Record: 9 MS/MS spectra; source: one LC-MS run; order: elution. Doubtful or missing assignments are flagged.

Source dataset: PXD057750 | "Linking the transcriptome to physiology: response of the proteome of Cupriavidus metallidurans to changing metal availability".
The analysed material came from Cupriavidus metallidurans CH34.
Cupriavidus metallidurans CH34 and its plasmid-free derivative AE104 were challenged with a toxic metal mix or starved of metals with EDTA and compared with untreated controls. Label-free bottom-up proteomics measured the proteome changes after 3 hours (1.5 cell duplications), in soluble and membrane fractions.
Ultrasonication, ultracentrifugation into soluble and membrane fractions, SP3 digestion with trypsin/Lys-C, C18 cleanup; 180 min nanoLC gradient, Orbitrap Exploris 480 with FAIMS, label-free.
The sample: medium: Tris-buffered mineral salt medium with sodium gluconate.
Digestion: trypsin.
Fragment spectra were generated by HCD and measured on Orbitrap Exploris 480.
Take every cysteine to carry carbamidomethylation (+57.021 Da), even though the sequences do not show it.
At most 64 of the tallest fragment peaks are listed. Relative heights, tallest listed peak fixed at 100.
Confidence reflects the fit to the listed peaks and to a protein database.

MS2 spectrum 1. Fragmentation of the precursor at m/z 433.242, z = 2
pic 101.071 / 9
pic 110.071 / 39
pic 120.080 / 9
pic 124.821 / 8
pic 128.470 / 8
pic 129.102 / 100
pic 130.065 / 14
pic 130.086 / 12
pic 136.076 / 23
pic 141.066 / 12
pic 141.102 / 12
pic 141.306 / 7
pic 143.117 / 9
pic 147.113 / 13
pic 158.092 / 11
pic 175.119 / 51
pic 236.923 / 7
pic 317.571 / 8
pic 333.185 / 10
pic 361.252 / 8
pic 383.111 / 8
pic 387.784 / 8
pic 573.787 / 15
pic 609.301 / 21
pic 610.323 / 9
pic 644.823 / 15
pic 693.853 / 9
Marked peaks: no ion series assigned
Peptide: not identified
Observed mass: 864.469 Da

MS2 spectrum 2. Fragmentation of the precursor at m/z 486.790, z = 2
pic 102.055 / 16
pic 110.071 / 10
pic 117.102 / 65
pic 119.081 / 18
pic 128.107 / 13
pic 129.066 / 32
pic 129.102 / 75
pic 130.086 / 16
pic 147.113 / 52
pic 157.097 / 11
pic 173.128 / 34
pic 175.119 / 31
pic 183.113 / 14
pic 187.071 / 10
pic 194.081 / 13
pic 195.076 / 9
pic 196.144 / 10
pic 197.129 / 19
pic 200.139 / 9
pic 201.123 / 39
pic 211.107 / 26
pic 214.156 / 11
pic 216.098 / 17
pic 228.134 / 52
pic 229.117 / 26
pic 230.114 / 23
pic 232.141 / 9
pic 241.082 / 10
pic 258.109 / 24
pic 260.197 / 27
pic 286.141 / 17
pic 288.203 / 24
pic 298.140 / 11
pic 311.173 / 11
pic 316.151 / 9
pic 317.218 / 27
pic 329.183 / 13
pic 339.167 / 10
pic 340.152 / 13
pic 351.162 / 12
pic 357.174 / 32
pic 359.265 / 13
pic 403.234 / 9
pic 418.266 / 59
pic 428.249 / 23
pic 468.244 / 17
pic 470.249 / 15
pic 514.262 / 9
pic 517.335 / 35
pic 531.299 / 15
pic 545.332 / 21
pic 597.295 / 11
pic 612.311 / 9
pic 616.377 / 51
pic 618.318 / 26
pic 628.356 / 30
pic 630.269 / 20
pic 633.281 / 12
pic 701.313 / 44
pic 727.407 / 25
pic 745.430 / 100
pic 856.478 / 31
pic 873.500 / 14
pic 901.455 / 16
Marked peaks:
147.113,y1+
260.197,y2+
317.218,y3+
418.266,y4+
517.335,y5+
873.500,y8+
228.134,b2+
357.174,b3+
129.102,y1-H2O+
130.086,y1-NH3+
201.123,y4-NH3++
856.478,y8-NH3+
428.249,y8-H2O++
211.107,b2-NH3+
339.167,b3-H2O+
340.152,b3-NH3+
200.139,a2+
329.183,a3+
102.055,Imm-E
Peptide: VQEVVTGIK - very strong
Matched intensity: 38% | Observed mass: 971.565 Da

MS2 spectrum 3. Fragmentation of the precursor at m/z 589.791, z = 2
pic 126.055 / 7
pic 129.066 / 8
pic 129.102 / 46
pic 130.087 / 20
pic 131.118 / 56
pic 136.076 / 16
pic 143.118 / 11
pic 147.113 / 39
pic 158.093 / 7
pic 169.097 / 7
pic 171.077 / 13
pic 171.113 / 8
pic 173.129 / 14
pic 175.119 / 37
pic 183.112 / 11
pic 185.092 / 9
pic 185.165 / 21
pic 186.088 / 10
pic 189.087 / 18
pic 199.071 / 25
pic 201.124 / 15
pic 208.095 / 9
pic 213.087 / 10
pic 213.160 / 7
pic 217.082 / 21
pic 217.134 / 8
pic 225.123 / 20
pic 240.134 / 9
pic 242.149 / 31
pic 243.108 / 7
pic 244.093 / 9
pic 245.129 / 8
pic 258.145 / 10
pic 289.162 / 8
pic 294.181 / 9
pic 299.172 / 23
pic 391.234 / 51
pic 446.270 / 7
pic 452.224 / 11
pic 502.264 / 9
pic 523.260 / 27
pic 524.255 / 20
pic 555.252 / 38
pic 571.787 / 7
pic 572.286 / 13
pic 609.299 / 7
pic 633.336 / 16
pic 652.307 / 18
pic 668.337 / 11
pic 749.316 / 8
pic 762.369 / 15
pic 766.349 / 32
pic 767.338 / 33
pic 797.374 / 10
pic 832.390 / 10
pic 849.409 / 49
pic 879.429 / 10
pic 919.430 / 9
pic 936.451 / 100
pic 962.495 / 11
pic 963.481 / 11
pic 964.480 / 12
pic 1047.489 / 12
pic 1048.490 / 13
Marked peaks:
147.113,y1+
294.181,y2+
391.234,y3+
633.336,y5+
849.409,y7+
962.495,y8+
217.082,b2+
129.102,y1-H2O+
130.087,y1-NH3+
502.264,y4-NH3+
832.390,y7-NH3+
199.071,b2-H2O+
189.087,a2+
Peptide: ESLSENQPFK - strong
Matched intensity: 28% | Observed mass: 1177.567 Da

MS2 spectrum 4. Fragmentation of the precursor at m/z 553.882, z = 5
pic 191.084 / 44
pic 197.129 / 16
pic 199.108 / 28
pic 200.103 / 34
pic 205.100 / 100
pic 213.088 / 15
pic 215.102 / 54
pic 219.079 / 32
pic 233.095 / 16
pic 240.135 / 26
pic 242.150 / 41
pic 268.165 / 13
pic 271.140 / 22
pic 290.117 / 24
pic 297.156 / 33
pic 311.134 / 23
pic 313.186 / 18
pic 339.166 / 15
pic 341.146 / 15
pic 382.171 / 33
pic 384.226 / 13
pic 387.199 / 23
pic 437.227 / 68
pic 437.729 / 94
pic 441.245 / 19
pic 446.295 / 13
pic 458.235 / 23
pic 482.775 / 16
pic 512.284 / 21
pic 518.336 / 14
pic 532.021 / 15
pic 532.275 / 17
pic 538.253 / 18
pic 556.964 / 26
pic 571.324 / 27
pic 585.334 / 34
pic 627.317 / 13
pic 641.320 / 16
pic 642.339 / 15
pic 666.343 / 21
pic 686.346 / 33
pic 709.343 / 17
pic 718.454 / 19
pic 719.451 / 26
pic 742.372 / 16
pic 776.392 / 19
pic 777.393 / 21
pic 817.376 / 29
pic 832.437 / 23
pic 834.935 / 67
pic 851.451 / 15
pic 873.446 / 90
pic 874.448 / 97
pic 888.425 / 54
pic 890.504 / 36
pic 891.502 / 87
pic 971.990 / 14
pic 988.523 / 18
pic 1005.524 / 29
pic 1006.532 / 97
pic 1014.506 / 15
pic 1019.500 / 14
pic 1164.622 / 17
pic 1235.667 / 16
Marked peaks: no ion series assigned
Peptide: no peptide assigned
Observed mass: 2764.374 Da

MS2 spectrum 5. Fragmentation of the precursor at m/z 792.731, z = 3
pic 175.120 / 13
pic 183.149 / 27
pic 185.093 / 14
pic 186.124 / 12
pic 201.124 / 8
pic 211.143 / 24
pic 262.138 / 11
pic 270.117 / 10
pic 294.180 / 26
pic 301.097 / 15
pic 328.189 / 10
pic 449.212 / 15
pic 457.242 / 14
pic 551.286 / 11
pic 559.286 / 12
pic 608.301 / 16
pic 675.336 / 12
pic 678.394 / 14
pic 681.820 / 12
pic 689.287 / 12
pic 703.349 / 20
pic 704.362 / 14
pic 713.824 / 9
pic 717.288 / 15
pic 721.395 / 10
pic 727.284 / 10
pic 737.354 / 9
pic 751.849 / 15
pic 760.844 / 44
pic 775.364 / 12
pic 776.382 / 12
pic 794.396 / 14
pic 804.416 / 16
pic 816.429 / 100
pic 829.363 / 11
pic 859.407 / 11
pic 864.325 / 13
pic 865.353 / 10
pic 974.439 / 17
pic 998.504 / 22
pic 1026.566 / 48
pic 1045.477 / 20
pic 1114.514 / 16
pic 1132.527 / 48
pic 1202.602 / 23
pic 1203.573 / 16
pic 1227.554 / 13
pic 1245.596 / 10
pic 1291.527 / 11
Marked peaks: no ion series assigned
Peptide: no reliable match
Observed mass: 2375.171 Da

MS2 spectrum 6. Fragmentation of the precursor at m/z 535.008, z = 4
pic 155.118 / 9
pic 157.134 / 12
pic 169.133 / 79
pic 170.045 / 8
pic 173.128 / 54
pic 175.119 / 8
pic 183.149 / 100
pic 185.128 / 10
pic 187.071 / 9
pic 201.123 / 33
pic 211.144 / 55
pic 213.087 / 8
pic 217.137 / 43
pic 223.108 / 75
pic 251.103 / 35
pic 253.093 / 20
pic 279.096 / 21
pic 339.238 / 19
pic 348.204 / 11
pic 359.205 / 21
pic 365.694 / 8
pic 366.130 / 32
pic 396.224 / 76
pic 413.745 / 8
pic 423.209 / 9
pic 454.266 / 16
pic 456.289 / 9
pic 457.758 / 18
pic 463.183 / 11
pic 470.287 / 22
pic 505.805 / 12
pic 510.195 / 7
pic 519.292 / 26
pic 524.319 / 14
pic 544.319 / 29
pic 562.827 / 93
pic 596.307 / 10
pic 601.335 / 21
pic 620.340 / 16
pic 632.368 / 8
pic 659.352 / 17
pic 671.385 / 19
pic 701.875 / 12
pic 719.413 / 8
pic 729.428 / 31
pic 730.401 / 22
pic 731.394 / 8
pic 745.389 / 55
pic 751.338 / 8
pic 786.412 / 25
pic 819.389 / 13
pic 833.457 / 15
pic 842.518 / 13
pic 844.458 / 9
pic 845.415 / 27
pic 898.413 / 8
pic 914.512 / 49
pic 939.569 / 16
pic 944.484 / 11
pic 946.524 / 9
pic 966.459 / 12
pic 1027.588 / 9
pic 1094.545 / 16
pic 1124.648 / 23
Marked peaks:
253.093,b2+
510.195,b5+
751.338,b8+
898.413,b9+
187.071,y2-H2O+
Peptide: DHAEGVAAFLAHRPPDFTGE - weak
Observed mass: 2136.003 Da

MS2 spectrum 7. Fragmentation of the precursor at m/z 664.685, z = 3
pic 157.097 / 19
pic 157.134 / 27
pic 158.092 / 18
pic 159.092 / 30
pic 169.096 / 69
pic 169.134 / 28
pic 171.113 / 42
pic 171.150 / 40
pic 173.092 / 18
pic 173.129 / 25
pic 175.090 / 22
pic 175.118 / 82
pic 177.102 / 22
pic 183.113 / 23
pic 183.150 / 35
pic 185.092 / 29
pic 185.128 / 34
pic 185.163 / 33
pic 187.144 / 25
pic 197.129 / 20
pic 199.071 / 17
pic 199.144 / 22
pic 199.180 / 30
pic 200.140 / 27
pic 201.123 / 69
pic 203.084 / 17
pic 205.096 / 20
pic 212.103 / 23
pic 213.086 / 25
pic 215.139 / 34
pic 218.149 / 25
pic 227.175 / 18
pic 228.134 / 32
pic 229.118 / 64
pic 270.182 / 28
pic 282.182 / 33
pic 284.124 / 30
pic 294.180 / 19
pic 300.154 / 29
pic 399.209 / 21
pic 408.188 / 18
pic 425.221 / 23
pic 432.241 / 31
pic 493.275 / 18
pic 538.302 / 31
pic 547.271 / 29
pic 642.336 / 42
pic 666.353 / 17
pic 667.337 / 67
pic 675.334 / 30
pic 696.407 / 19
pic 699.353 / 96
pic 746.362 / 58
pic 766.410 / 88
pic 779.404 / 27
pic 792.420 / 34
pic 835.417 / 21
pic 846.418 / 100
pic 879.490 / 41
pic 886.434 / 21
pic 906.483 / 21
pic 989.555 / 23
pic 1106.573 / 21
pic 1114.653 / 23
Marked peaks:
175.118,y1+
642.336,y5+
699.353,y6+
846.418,y7+
1106.573,y9+
157.097,b2+
270.182,b3+
158.092,y1-NH3+
Peptide: VGIAPLTSM(ox)FLFGPNQQR - strong
Matched intensity: 19% | Observed mass: 1991.033 Da

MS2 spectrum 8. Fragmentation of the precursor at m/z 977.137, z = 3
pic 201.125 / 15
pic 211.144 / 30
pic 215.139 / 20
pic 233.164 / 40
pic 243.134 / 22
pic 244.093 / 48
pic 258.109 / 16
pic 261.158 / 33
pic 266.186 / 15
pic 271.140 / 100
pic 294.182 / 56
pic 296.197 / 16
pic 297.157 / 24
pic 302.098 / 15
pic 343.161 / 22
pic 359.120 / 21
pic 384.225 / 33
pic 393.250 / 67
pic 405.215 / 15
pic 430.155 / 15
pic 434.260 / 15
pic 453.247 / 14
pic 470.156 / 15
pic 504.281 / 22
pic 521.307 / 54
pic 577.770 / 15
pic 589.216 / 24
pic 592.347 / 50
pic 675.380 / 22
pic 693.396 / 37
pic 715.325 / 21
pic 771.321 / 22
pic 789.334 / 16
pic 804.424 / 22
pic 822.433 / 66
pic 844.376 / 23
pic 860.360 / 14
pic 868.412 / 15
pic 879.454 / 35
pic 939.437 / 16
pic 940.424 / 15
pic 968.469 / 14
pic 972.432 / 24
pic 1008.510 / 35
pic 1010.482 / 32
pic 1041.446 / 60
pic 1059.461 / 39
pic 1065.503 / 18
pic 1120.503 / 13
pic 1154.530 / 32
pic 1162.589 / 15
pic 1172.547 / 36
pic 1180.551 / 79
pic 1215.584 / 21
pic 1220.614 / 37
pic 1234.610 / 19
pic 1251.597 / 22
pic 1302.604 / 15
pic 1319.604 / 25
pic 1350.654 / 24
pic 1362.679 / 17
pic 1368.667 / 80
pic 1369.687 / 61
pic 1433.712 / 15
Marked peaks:
1368.667,y14+
271.140,b3+
384.225,b4+
715.325,b7+
844.376,b8+
972.432,b9+
1059.461,b10+
1172.547,b11+
1319.604,b12+
343.161,y4-H2O+
1350.654,y14-H2O+
453.247,b5-H2O+
1041.446,b10-H2O+
1154.530,b11-H2O+
1302.604,b12-NH3+
244.093,int. GEG
294.182,int. PPV
296.197,int. PVV
302.098,int. EGD
359.120,int. GEGD
393.250,int. PPVV
521.307,int. PPVVQ
592.347,int. PPVVQA
Peptide: AQAISDEEQSLFIEPPVVQATEGEGDAV - strong
Matched intensity: 46% | Observed mass: 2928.389 Da

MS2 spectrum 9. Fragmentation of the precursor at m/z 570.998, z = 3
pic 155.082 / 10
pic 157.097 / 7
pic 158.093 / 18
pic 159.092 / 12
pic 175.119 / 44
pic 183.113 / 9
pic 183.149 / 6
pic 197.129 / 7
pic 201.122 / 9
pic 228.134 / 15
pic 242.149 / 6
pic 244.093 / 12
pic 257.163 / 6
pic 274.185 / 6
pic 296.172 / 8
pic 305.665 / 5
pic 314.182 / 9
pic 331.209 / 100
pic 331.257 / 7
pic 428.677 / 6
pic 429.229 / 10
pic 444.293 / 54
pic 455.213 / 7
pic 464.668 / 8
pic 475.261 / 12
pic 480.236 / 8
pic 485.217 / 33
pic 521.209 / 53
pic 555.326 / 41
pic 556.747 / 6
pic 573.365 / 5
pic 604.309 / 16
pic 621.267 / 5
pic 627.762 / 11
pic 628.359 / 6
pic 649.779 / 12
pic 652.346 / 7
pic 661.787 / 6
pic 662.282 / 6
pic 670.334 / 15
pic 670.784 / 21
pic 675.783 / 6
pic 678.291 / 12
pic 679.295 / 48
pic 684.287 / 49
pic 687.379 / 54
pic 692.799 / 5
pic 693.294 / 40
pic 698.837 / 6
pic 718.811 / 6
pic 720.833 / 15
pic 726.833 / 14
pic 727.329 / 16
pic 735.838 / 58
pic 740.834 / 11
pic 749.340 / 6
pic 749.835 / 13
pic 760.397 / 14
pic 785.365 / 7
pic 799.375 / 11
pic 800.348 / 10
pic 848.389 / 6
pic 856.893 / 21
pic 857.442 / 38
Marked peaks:
175.119,y1+
475.261,y4+
604.309,y5+
760.397,y7+
857.442,y8+
429.229,y8++
628.359,b6+
158.093,y1-NH3+
Peptide: SSLLNLLIPGVEAQTR - weak
Observed mass: 1709.972 Da